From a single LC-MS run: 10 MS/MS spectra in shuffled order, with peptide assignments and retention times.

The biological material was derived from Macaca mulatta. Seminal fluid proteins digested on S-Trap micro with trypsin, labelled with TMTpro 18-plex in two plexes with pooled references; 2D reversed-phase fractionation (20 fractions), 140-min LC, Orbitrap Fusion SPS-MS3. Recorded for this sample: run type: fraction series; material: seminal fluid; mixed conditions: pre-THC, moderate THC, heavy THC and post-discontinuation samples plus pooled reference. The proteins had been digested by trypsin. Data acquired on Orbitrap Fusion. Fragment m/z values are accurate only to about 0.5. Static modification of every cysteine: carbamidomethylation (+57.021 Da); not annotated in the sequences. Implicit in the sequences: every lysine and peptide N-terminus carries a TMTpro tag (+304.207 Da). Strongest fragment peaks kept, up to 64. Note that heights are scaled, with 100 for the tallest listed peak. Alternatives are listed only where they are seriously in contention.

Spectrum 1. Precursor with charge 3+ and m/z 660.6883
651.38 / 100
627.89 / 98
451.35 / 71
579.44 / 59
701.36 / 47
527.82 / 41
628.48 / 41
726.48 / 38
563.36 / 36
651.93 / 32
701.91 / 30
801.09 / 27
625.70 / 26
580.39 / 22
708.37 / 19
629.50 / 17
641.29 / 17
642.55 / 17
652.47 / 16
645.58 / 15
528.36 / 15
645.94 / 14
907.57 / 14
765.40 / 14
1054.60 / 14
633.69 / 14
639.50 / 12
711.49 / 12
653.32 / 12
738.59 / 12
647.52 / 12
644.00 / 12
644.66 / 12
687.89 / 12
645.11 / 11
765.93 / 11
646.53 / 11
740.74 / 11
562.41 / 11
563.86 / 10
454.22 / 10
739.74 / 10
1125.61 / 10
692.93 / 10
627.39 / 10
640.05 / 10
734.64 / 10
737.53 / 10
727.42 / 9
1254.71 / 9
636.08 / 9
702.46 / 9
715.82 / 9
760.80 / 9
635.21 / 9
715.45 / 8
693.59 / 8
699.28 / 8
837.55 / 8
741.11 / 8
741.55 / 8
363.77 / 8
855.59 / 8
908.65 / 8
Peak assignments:
363.77	y3^2+
451.35	y1
454.22	b5^2+
527.82	b6^2+
562.41	b2-H2O or y2-NH3
563.36	b7^2+
579.44	y2
627.89	b8^2+
701.36	b9^2+ or y9^2+
708.37	b3
726.48	y3
727.42	y3 iso1
765.40	b10^2+ or y10-H2O^2+
837.55	y4-H2O
855.59	y4
907.57	b5
908.65	b5 iso1
1054.60	b6
1125.61	b7
1254.71	b8 or y8-H2O
Leading candidate: QFQQAM[+15.9949]AEFQK
Confidence: very high
Elution time: 70.2 minutes

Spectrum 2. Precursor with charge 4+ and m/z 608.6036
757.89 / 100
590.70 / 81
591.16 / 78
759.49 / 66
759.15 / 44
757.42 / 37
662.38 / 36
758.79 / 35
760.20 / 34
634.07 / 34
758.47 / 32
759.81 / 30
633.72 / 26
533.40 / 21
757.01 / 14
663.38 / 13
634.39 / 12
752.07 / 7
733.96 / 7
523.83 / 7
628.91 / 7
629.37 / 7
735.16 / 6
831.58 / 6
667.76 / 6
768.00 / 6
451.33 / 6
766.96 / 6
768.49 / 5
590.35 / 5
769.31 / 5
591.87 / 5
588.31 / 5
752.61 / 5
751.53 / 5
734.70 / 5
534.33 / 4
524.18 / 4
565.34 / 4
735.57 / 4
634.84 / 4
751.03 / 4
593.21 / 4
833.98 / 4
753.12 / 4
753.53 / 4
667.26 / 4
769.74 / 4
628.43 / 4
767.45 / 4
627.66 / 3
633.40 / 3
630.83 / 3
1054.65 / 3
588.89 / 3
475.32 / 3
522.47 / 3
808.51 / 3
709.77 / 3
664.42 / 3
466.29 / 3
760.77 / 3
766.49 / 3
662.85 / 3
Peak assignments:
451.33	y1
522.47	y2
533.40	b2
534.33	b2 iso1
590.70	y11^3+
634.07	y12^3+
634.39	a3
662.38	b3
757.42	b4-H2O
767.45	y5
Leading candidate: LDELRDEGKASSAK
Confidence: very high
Elution time: 60.4 minutes

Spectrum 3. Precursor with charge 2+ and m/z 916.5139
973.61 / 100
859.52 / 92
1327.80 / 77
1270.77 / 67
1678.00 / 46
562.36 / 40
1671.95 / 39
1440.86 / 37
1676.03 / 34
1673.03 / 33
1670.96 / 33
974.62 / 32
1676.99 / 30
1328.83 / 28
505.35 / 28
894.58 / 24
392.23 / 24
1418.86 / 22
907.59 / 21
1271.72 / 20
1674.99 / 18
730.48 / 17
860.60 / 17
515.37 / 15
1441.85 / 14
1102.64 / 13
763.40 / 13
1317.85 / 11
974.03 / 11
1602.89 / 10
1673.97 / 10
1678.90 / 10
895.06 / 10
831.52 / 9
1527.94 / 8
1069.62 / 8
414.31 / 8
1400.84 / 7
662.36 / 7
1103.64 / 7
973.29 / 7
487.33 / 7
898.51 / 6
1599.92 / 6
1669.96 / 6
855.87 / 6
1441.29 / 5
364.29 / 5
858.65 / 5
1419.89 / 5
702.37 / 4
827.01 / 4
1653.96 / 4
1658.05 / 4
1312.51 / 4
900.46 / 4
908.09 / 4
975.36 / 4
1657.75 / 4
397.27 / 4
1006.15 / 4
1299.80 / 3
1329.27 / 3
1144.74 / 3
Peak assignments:
364.29	a1
392.23	b1
397.27	y4-NH3
414.31	y4
505.35	b2
515.37	y5
562.36	b3
662.36	y6
702.37	a5
730.48	b5
763.40	y7
831.52	a6
858.65	y8-H2O
859.52	b6
860.60	b6 iso1
907.59	parent-H2O^2+
973.61	y9
1069.62	b8
1102.64	y10
1103.64	y10 iso1
1270.77	y12
1271.72	y12 iso1
1299.80	b10-H2O
1317.85	b10
1327.80	y13
1328.83	y13 iso1
1400.84	b11-H2O
1418.86	b11
1419.89	b11 iso1
1440.86	y14
1658.05	b14
Leading candidate: SLGPAEPLTFTPAAR
Confidence: very high
Elution time: 81.7 minutes

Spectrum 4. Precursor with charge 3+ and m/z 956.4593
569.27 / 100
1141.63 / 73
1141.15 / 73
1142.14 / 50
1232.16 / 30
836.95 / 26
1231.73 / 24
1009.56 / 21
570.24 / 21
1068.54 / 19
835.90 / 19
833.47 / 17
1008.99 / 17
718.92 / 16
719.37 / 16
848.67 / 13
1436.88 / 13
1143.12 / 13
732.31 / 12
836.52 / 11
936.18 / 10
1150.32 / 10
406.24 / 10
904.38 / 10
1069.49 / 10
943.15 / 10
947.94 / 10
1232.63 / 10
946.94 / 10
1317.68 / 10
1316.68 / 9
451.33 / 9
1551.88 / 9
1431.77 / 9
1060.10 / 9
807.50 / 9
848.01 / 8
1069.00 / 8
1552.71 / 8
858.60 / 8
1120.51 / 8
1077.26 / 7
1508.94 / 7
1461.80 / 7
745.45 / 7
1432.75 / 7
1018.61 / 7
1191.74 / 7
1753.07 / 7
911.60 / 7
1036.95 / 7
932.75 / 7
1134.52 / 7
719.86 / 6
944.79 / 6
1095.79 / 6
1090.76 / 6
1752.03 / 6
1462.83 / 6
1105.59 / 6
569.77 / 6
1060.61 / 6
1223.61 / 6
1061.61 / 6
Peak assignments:
406.24	y3
569.27	y4
718.92	b10^2+
732.31	y5
745.45	b4
833.47	y6
858.60	b5
904.38	y7
1008.99	b16-H2O^2+
1068.54	b17^2+
1090.76	b7
1120.51	y9
1141.15	b18-H2O^2+
1150.32	b18^2+
1191.74	b8
1231.73	b19^2+
1316.68	y11
1317.68	y11 iso1
1431.77	y12
1432.75	y12 iso1
1436.88	b10
1551.88	b11
1552.71	b11 iso1
Leading candidate: NQVVLTMTNMDPVDTATYYCAR
Confidence: very high
Elution time: 98.9 minutes

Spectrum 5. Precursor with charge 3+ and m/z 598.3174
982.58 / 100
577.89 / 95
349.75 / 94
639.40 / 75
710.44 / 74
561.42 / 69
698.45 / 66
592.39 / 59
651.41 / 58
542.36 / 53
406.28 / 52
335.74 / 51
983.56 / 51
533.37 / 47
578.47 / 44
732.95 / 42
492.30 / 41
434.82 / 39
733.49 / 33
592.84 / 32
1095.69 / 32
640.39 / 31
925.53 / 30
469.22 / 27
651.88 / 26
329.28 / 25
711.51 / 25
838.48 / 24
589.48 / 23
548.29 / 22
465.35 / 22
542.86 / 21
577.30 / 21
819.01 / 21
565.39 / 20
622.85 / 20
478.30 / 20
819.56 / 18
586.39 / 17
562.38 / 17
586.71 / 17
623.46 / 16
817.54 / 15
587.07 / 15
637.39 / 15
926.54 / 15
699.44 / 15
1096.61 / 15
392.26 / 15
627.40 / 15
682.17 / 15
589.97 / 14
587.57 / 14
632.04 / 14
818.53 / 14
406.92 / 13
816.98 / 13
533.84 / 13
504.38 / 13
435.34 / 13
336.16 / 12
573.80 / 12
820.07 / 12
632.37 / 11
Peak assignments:
329.28	y3
349.75	b4^2+
406.28	b5^2+
434.82	b6^2+
478.30	b7^2+
492.30	y4
504.38	b2
533.37	a3
542.36	b8^2+
548.29	y10^2+
561.42	b3
562.38	b3 iso1
577.89	b9^2+
592.39	parent-H2O^3+
639.40	y5
640.39	y5 iso1
651.41	b10^2+
698.45	b4
699.44	b4 iso1
710.44	y6
711.51	y6 iso1
732.95	b11^2+
838.48	y7
925.53	y8
926.54	y8 iso1
982.58	y9
983.56	y9 iso1
1095.69	y10
1096.61	y10 iso1
Leading candidate: QAGHLGSQAFYPGR
Confidence: very high
Elution time: 50.5 minutes

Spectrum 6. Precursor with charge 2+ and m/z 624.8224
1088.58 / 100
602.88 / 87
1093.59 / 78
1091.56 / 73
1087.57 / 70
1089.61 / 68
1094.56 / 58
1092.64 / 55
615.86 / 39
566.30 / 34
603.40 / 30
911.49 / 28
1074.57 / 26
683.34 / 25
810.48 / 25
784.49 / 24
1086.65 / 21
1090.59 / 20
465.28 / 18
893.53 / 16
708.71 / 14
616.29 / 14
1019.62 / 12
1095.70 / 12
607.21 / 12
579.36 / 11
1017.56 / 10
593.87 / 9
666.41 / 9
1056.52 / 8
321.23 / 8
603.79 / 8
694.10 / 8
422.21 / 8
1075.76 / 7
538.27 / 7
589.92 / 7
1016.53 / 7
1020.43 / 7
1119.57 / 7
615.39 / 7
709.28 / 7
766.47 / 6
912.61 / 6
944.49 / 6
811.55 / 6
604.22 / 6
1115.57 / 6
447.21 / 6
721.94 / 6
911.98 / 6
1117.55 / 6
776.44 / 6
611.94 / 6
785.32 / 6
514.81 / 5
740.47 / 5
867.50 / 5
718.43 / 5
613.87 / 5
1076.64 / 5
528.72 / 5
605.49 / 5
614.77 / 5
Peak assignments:
321.23	y2-NH3
422.21	y3-NH3
465.28	b1
538.27	a2
566.30	b2
615.86	parent-H2O^2+
666.41	y5-NH3
683.34	y5
766.47	y6-H2O
784.49	y6
785.32	y6 iso1
810.48	b4
811.55	b4 iso1
893.53	b5-H2O
911.49	b5
1056.52	b6-H2O
1074.57	b6
1075.76	b6 iso1
Leading candidate: CTPFTYR
Confidence: very high
Elution time: 54.6 minutes

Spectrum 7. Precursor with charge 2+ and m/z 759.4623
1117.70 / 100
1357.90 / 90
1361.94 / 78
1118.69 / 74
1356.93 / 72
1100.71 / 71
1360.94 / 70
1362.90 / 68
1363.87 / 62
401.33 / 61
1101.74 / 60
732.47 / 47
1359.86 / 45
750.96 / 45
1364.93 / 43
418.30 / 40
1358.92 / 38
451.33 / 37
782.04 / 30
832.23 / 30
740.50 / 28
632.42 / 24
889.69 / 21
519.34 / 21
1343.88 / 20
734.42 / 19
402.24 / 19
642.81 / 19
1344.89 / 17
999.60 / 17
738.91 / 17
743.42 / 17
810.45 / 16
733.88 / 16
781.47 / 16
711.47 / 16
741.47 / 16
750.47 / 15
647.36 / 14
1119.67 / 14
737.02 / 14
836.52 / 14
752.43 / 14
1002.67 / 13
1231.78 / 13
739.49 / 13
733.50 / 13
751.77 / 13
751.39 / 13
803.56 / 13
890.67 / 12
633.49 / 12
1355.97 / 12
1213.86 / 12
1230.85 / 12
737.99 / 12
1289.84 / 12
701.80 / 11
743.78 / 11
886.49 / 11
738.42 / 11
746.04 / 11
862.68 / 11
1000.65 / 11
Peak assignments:
401.33	y3
402.24	y3 iso1
418.30	b1
519.34	b2
632.42	b3
633.49	b3 iso1
739.49	y6-H2O
740.50	y6-NH3
741.47	y6-NH3 iso1
743.42	b4-H2O
750.96	parent-H2O^2+
886.49	y7
889.69	b5
890.67	b5 iso1
999.60	y8
1000.65	y8 iso1
1002.67	b6
1100.71	y9
1101.74	y9 iso1
1117.70	b7
1118.69	b7 iso1
1230.85	b8
1343.88	b9
1344.89	b9 iso1
Leading candidate: LTLEQIDLIR
Confidence: very high
Elution time: 96.3 minutes

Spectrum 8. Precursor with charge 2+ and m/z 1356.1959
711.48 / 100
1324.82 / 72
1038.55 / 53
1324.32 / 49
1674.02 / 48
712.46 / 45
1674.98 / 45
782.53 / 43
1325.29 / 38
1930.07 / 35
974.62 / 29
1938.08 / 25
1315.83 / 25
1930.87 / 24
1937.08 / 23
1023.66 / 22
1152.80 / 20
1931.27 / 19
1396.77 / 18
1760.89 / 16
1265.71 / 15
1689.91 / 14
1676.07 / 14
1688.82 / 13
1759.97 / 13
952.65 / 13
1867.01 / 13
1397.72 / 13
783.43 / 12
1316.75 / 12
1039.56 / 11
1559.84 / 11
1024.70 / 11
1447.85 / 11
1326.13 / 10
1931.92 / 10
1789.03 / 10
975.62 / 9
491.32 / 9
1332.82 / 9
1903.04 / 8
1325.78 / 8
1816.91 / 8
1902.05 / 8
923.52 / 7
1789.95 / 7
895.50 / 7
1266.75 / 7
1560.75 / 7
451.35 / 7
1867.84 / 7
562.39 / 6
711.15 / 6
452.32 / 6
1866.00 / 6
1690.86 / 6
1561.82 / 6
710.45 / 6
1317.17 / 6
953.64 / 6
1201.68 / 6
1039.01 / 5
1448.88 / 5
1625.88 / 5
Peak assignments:
451.35	y1
491.32	b2
562.39	b3
711.48	y3
712.46	y3 iso1
782.53	y4
783.43	y4 iso1
923.52	b6
952.65	y6
953.64	y6 iso1
1023.66	y7
1024.70	y7 iso1
1038.55	b7
1152.80	y8
1265.71	b10
1266.75	b10 iso1
1315.83	y9
1316.75	y9 iso1
1396.77	b11
1397.72	b11 iso1
1559.84	b12 or y11
1674.02	y13
1674.98	y13 iso1
1688.82	b13
1689.91	b13 iso1
1759.97	b14
1760.89	b14 iso1
1789.03	y14
1789.95	y14 iso1
1816.91	b15
1930.07	b16
1930.87	b16 iso1
Leading candidate: ADAM[+15.9949]TLDGGLMYEAGLAPYK
Confidence: very high
Elution time: 102.5 minutes

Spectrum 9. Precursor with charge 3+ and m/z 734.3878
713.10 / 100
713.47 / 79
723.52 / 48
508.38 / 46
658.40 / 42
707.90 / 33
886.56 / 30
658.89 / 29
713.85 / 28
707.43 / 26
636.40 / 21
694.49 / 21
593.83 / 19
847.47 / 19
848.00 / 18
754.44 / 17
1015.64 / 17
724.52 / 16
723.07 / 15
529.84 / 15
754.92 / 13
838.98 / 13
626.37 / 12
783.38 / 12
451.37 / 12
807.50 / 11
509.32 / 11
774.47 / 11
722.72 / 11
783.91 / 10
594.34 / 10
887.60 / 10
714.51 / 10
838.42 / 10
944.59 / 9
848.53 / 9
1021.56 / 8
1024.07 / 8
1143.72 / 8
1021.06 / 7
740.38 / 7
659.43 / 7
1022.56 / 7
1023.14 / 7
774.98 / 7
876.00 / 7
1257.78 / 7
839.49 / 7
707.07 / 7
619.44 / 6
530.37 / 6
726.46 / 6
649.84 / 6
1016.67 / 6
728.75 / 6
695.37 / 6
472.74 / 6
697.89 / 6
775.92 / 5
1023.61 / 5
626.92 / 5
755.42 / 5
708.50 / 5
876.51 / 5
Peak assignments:
451.37	y1
508.38	y2
509.32	y2 iso1
529.84	b6^2+
593.83	b7^2+
619.44	y3-NH3
636.40	y3
658.40	b8^2+
694.49	b3
695.37	b3 iso1
697.89	y9^2+
723.52	y4
724.52	y4 iso1
754.44	y10^2+
774.47	b10-H2O^2+
783.38	b10^2+
807.50	b4
838.42	b11-H2O^2+
847.47	b11^2+
886.56	y5
887.60	y5 iso1
944.59	b5
1015.64	y6
1016.67	y6 iso1
1143.72	y7
1257.78	y8
Leading candidate: M[+15.9949]IELHNQEYSQGK
Confidence: very high
Elution time: 60.7 minutes

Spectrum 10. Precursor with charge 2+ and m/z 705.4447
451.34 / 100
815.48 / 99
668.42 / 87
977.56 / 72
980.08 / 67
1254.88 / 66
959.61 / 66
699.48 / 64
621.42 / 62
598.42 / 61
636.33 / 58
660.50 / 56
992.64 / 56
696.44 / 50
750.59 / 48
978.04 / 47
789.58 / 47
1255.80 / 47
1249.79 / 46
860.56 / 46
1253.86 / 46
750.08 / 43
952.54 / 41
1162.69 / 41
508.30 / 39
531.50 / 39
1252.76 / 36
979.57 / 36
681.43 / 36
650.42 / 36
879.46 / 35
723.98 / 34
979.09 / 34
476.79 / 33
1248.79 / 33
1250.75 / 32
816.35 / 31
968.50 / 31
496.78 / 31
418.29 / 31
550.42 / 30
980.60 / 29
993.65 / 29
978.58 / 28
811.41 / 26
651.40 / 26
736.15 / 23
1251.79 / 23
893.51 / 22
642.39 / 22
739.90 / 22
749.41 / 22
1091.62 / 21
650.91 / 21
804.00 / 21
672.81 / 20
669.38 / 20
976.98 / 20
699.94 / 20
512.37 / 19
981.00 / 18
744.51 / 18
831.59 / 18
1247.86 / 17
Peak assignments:
418.29	b1
451.34	y1
531.50	b2
550.42	y2
621.42	y3
642.39	b3-H2O
660.50	b3
696.44	parent-H2O^2+
750.59	y4
789.58	b4
860.56	b5
879.46	y5
959.61	b6
992.64	y6
993.65	y6 iso1
Leading candidate: LLEEAVK
Confidence: very high
Elution time: 76.5 minutes